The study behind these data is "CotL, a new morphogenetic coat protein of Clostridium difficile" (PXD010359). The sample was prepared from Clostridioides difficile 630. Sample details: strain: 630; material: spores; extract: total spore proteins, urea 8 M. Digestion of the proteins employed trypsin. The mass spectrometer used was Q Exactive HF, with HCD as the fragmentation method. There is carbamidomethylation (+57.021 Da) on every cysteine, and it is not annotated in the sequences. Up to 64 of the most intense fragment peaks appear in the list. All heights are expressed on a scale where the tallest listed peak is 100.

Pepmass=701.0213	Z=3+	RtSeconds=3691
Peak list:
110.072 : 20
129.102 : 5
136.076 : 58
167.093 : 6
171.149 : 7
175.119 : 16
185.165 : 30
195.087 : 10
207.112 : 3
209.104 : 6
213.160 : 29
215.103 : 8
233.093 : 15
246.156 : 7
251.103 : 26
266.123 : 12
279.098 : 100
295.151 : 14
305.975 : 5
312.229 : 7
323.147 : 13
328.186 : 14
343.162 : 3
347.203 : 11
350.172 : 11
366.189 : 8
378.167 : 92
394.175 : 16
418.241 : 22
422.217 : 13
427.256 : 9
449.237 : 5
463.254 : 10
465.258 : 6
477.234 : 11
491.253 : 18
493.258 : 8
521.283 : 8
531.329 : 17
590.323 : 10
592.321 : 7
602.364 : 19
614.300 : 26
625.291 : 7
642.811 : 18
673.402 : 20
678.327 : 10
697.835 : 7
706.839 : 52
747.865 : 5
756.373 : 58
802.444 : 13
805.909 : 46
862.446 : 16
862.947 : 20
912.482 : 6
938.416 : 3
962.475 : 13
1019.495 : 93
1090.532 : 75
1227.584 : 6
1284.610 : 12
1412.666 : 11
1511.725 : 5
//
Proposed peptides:
1) YDVIVVGAGHAGCEAALATAR (99%)
Modifications: only the fixed ones; Chemical formula: C90H145N27O29S; Calculated mass: 2100.0422 Da; Error: -0.1 ppm; Matched intensity: 88%; Bond coverage: 19 of 20; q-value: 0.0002; Protein match: tRNA uridine 5-carboxymethylaminomethyl modification enzyme MnmG (mnmG, Q181S8); Position in protein: 9-29; Protein's organism: Clostridioides difficile; Precursor neutral mass: 2100.042 Da; Residues whose order the peaks leave open: Y1-D2
What each peak is: immonium H (110.072); immonium Y (136.076); int GH-CO (167.093); y1 (175.119); int VI-CO (185.165); int GH (195.087); int HA (209.104); int VI (213.160); int DV (215.103); y2 (246.156); a2 (251.103); int AGH (266.123); b2 (279.098); int VIV (312.229); int GAGH (323.147); int DVI (328.186); y3 (347.203); a3 (350.172); b3 (378.167); y4 (418.241); int DVIV (427.256); a4 (463.254); b4 (491.253); y5 (531.329); b5 (590.323); y6 (602.364); y12^2+ (614.300); y13^2+ (642.811); y7 (673.402); y14^2+ (678.327); y15-H2O^2+ (697.835); y15^2+ (706.839); y16-NH3^2+ (747.865); y16^2+ (756.373); y8 (802.444); y17^2+ (805.909); y18^2+ (862.446); y18^2+ isotope (862.947); y9 (962.475); y10 (1019.495); y11 (1090.532); y12 (1227.584); y13 (1284.610); y15 (1412.666); y16 (1511.725)